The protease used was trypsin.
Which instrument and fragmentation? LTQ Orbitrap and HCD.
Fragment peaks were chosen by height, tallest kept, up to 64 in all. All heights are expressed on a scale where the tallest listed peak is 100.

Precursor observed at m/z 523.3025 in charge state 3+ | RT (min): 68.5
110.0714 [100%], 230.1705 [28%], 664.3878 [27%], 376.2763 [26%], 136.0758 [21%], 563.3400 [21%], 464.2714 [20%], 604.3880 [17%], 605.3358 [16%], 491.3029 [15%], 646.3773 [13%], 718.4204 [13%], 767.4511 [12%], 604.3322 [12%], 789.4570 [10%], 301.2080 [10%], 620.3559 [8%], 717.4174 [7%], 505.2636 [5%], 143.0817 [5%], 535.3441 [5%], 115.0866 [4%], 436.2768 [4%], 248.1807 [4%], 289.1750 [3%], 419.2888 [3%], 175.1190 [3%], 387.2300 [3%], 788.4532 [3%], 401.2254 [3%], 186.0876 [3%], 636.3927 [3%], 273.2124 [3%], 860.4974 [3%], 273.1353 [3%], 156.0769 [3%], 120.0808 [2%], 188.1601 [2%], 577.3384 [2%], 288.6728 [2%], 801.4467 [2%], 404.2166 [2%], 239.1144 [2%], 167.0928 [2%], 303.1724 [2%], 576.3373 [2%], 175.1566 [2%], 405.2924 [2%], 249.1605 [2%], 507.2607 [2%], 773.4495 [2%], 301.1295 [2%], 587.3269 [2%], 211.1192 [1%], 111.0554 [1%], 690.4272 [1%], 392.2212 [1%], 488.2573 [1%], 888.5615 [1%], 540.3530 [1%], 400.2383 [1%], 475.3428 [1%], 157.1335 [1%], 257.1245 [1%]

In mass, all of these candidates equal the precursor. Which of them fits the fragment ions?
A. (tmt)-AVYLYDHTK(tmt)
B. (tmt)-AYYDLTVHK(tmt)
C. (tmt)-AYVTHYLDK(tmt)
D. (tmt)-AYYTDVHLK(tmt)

Result: C, (tmt)-AYVTHYLDK(tmt). How many b and y ions does each candidate match? 3 for A, 3 for B, 10 for C and 3 for D.

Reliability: 99%
Assigned peaks: 110.07 [H immonium]; 136.08 [Y immonium]; 211.12 [int. TH-CO]; 230.17 [tag ion]; 239.11 [int. TH]; 273.14 [int. HY-CO]; 273.21 [a1]; 301.13 [int. HY]; 301.21 [b1]; 376.28 [y1]; 392.22 [b5-H2O++]; 401.23 [b5++]; 436.28 [a2]; 464.27 [b2]; 491.30 [y2]; 535.34 [a3]; 563.34 [b3]; 604.39 [y3]; 636.39 [a4]; 646.38 [b4-H2O]; 664.39 [b4]; 767.45 [y4]; 773.45 [a5]; 801.45 [b5]